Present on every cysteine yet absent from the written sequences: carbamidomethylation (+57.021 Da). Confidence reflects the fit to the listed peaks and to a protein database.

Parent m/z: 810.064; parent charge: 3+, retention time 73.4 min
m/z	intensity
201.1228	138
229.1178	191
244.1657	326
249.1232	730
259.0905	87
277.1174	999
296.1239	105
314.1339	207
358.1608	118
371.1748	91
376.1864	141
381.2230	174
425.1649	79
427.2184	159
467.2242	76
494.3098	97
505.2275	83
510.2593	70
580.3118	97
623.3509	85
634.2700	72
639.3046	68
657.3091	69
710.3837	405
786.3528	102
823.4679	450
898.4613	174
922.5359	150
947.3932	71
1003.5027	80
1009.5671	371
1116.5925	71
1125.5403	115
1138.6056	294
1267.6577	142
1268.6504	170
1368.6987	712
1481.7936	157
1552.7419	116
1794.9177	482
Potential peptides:
1. FEVEEPSEITEESVLSELHPK (almost certain, 99%)
Mods: none
Molecular formula: C107H166N24O40
Calculated mass: 2427.1693 Da
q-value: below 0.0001
Taxon: Sordaria macrospora
Order not fixed by the main ion series: F1-E2, P6-E8, P20-K21
Matched peaks: y2 (244.1657) | y3 (381.2230) | y4 (494.3098) | y5 (623.3509) | y6 (710.3837) | y7 (823.4679) | y8 (922.5359) | y9 (1009.5671) | y10 (1138.6056) | y11 (1267.6577) | y12 (1368.6987) | y13 (1481.7936) | y16 (1794.9177) | b2 (277.1174) | b3 (376.1864) | b4 (505.2275) | b5 (634.2700) | b8 (947.3932) | a2 (249.1232) | internal LS (201.1228) | internal EV (229.1178) | internal EE (259.0905) | internal EPS-18 (296.1239) | internal EPS (314.1339) | internal EVE (358.1608) | internal PSEI (427.2184) | internal SELH (467.2242) | internal PSEITE (657.3091) | y11 M+1 (1268.6504)

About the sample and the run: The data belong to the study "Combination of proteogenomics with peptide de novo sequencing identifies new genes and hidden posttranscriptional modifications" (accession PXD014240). Sampled organism(s): Sordaria macrospora. Sample conditions: strain: R19027 (wild type); genotype: wild type; genome: PRJNA391581; material: mycelium; time: 7 days; medium: BMM liquid medium; method: trypsin digestion, pH 8. Enzyme used for proteolysis: trypsin.